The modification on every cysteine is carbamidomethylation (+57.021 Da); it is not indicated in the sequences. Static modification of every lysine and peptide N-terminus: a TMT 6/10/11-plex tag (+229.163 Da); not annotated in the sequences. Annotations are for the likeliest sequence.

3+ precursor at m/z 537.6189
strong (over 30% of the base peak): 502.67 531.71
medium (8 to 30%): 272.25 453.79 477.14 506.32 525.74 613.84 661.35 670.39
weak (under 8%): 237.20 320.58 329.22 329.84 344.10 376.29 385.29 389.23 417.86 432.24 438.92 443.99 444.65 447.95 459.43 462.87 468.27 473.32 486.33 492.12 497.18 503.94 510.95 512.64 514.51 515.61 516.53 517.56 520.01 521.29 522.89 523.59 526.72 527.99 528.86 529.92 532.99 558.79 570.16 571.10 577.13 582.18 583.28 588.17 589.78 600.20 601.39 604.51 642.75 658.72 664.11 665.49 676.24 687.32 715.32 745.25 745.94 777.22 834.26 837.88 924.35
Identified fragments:
y(2): 272.25
y(3): 385.29
y(4): 486.33
y(5): 600.20
y(6): 687.32
y(7)^2+: 417.86
b(4): 676.24
b(5): 777.22
b(6)^2+: 462.87
b(7)^2+: 506.32
b(9)^2+: 613.84
b(10)^2+: 670.39
b(6)-H2O^2+: 453.79
b(10)-H2O^2+: 661.35
prec-H2O^3+: 531.71
y(5) 13C: 601.39
Potential peptides:
- ESMVTFSNTLPR (firm)
Chemical formula: C67[13C]4H116N17[15N]O22S
Calculated monoisotopic mass: 1609.8337 Da
Precursor mass error: +0.7 ppm
Matched intensity: 45%
Bonds covered: 7 of 11
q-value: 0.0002
Taxon: Mus musculus
Observed mass: 1609.835 Da
Order not fixed by the main ion series: E1-V4, P11-R12

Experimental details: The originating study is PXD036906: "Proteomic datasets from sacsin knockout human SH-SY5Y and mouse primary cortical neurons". The sample comes from Mus musculus. Digestion of the proteins employed trypsin. Fragmented using CID. Fragment tolerance: 0.5 m/z.